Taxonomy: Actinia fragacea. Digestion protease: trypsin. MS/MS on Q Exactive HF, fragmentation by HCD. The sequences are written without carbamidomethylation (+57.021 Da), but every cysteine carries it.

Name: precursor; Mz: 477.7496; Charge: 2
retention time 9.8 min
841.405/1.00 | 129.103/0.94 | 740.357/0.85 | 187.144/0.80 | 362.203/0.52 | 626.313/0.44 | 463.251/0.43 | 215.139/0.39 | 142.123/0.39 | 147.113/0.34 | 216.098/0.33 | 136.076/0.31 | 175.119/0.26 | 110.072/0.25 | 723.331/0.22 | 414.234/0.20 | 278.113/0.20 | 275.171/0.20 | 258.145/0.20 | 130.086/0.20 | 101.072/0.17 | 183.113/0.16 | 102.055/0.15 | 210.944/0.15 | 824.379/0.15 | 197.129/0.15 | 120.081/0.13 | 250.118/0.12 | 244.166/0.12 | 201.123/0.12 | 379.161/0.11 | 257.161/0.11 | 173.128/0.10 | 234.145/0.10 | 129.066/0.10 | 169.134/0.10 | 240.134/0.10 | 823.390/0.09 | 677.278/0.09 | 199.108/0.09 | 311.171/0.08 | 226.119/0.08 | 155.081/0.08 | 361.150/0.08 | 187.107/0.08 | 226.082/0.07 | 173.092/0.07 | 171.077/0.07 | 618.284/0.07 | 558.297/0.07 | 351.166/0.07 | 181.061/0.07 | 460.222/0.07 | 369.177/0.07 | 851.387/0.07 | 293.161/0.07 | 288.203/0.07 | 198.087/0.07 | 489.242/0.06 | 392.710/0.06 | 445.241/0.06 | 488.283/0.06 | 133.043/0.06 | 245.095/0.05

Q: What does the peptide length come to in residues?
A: Number of residues: 8.

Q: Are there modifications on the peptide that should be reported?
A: No modifications to list.

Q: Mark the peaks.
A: immonium Q 101.07, y_1-H2O 129.10, y_1-NH3 130.09, immonium Y 136.08, y_1 147.11, a_2 187.14, b_2-H2O 197.13, internal TN-H2O 198.09, b_2 215.14, internal TN 216.10, internal NY-CO 250.12, y_2-H2O 257.16, y_2-NH3 258.15, y_2 275.17, internal NY 278.11, b_3-H2O 311.17, internal TNY-H2O 361.15, y_3 362.20, internal TNY 379.16, y_4-H2O 445.24, y_4 463.25, y_5 626.31, y_6-NH3 723.33, y_6 740.36, y_7-H2O 823.39, y_7-NH3 824.38, y_7 841.41

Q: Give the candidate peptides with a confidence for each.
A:
1. ITNYTSQK 99%

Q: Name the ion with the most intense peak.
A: m/z 841.405 represents y_7, namely the last 7 residues (TNYTSQK), charge 1+.

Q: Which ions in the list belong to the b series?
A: b2.

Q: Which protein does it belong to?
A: Uncharacterized protein LOC116293368 (LOC116293368, A0A6P8HNP7, Actinia tenebrosa), residues 317 to 324; the same sequence is also encoded elsewhere (other genes: 1).